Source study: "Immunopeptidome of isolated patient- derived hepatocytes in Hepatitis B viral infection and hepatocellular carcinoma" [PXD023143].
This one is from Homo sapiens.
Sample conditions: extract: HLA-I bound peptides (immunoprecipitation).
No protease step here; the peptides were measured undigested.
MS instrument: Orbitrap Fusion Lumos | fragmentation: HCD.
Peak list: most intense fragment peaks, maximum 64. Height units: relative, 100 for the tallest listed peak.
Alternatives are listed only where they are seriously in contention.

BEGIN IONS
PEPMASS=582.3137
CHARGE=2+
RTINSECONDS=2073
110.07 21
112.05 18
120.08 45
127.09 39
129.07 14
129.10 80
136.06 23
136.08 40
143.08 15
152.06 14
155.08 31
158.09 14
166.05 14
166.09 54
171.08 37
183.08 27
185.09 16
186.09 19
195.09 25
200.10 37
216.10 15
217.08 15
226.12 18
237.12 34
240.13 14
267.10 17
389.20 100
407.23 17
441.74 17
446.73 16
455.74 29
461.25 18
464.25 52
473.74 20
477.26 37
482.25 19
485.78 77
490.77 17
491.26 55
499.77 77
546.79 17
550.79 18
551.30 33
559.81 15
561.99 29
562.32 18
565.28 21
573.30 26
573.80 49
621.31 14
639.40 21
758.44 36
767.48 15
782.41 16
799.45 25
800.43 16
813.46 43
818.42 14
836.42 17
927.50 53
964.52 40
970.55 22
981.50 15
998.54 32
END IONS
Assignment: AQKRLSENAF
P(correct): 99%
Next best: none
Theoretical neutral mass: 1162.6095 Da | Precursor error: +2.9 ppm | Explained intensity: 44% | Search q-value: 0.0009 | Taxon: Homo sapiens | Neutral mass: 1162.613 Da
Explained peaks: 120.08 -> imm. F, 158.09 -> int. NA-CO, 166.09 -> y1, 183.08 -> b2-NH3, 186.09 -> int. NA, 200.10 -> b2, 217.08 -> int. SE, 237.12 -> y2, 407.23 -> b7++, 455.74 -> b8-NH3++, 464.25 -> b8++, 490.77 -> b9-H2O++, 491.26 -> b9-NH3++, 499.77 -> b9++, 546.79 -> y9++, 573.30 -> precursor-H2O++, 573.80 -> precursor-NH3++, 813.46 -> b7, 818.42 -> y7-H2O, 836.42 -> y7, 927.50 -> b8, 964.52 -> y8, 970.55 -> a9, 981.50 -> b9-NH3, 998.54 -> b9